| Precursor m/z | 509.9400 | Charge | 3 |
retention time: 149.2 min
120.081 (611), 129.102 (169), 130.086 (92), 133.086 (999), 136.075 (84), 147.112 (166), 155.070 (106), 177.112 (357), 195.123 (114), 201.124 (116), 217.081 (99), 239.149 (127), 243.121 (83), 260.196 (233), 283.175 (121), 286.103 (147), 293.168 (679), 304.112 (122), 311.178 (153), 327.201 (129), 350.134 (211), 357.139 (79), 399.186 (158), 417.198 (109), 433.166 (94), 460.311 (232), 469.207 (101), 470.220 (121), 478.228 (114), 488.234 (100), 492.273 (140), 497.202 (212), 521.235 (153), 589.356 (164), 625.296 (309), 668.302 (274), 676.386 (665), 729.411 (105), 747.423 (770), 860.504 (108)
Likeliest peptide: (carb)-KYDAFLASESLIK
Certainty: 0.99
Chemical formula: C70H110N16O22 | Intensity explained: 55% | Bonds covered: 8 of 12 | Species: Homo sapiens | Neutral mass: 1526.798 Da
Ion assignments: 120.08 imm F, 129.10 y1-H2O, 130.09 y1-NH3, 136.08 imm Y, 147.11 y1, 201.12 internal SL, 217.08 internal SE, 260.20 y2, 286.10 internal SES-H2O, 304.11 internal SES, 350.13 internal YDA, 417.20 internal SESL, 433.17 b3-NH3, 460.31 y4, 497.20 internal YDAF, 521.24 b4, 589.36 y5, 668.30 b5, 676.39 y6, 729.41 y7-H2O, 747.42 y7, 860.50 y8

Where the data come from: The sample under study is from Homo sapiens. Experimental condition: run type: fraction series; strain: HEK293; material: cells; dose: 250 µg peptide; fraction: 02. The proteins had been digested by trypsin. Peptides were fragmented with HCD.